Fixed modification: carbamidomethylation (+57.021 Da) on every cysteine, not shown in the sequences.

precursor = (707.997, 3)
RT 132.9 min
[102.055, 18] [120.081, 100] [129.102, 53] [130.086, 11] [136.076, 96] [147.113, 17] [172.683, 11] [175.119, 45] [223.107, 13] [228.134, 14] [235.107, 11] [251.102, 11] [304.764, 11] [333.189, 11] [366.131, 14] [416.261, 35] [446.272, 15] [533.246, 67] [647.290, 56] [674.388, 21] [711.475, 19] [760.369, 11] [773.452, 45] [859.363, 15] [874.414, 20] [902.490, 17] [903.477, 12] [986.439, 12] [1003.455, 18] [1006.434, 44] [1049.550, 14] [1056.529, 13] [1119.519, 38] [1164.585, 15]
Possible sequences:
- KLEEEDDFLENLNPCTR (very high)
Backbone bonds with an ion: 8 of 16 | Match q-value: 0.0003 | Protein match: glutamate--tRNA ligase (SHCRBa_185_C01_R_10, A0A059Q371) | Residues: 643-659 | Precursor neutral mass: 2120.969 Da | Order not shown by the fragments: K1-D7, P14-T16
Ions assigned:
[102.055, 18](imm E) [120.081, 100](imm F) [129.102, 53](?) [130.086, 11](?) [136.076, 96](?) [147.113, 17](?) [172.683, 11](?) [175.119, 45](y1) [223.107, 13](?) [228.134, 14](internal NL) [235.107, 11](?) [251.102, 11](?) [304.764, 11](?) [333.189, 11](?) [366.131, 14](?) [416.261, 35](?) [446.272, 15](?) [533.246, 67](y4) [647.290, 56](y5) [674.388, 21](?) [711.475, 19](?) [760.369, 11](y6) [773.452, 45](?) [859.363, 15](b7) [874.414, 20](y7) [902.490, 17](?) [903.477, 12](?) [986.439, 12](y8-NH3) [1003.455, 18](y8) [1006.434, 44](b8) [1049.550, 14](?) [1056.529, 13](?) [1119.519, 38](b9) [1164.585, 15](?)

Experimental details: The proteins had been digested by trypsin. The peptides were measured on Q Exactive.